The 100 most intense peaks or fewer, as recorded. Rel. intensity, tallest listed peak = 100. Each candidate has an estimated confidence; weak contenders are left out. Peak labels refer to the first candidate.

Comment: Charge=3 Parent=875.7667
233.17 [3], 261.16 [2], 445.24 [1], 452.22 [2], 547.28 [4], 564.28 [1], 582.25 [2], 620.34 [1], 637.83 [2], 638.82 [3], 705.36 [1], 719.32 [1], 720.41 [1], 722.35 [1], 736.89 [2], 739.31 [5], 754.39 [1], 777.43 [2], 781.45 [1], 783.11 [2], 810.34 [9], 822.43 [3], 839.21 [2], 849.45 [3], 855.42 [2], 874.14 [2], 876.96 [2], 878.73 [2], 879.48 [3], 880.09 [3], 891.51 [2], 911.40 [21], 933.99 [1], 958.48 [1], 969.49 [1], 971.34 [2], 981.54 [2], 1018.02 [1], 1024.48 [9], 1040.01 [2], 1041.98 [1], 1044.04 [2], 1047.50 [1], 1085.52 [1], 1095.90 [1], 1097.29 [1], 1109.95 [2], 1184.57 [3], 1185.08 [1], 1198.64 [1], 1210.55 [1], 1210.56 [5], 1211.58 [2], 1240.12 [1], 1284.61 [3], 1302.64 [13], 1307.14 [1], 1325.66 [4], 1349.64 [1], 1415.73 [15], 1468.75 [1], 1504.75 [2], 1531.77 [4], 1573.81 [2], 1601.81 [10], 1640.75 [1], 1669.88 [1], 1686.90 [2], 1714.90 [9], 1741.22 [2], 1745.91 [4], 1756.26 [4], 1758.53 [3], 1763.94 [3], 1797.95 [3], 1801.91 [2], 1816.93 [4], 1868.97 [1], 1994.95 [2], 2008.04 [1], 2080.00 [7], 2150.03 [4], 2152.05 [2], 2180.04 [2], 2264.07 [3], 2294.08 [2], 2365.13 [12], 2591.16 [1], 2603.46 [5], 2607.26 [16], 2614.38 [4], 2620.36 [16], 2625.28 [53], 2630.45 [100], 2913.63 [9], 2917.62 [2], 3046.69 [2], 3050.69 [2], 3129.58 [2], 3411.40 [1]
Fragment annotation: 445.24 [y5], 739.31 [y7 +M(ox)M(ox)], 810.34 [y8 +A], 911.40 [y9 +T], 1024.48 [y10 +I], 1210.56 [y11 +W], 958.48 [y18++], 1040.01 [y19++ +Y], 2150.03 [y20 +A], 2264.07 [y21 +N], 2365.13 [y22 +T], 261.16 [b2 +FL], 547.28 [b5 +TNA], 1302.64 [b12], 1415.73 [b13 +I], 1601.81 [b14 +W], 1714.90 [b15 +I], 1284.61 [b12-H2O], 849.45 [b15-NH3++], 1797.95 [b16-H2O], 1868.97 [b17-H2O], 233.17 [a2], 1573.81 [a14], 1686.90 [a15], 2625.28 [precursor], 1211.58 [y11 isotope]
Top candidate: FLTNAYDIGHAVIWITAM(ox)M(ox)GGPSK
Certainty: confident, 99%
Other candidates: none in contention
Precursor error: +0.6 ppm
Bonds covered: 12 of 23
Taxon: Mus musculus
Order not fixed by the main ion series: F1-L2, D7-V12, G20-K24

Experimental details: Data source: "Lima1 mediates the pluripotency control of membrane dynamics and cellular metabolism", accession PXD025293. Species of origin: Mus musculus. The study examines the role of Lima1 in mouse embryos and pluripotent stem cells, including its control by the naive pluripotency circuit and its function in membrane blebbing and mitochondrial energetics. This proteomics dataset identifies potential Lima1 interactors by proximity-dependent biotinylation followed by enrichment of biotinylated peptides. The sample: treatment: proximity-dependent biotinylation of Lima1 interactors; extract: anti-biotin antibody enrichment of biotinylated peptides. Peptides were generated by digestion with trypsin. Spectra from timsTOF Pro. Multiply charged fragments may be listed at their singly charged m/z, since the data were charge-deconvoluted.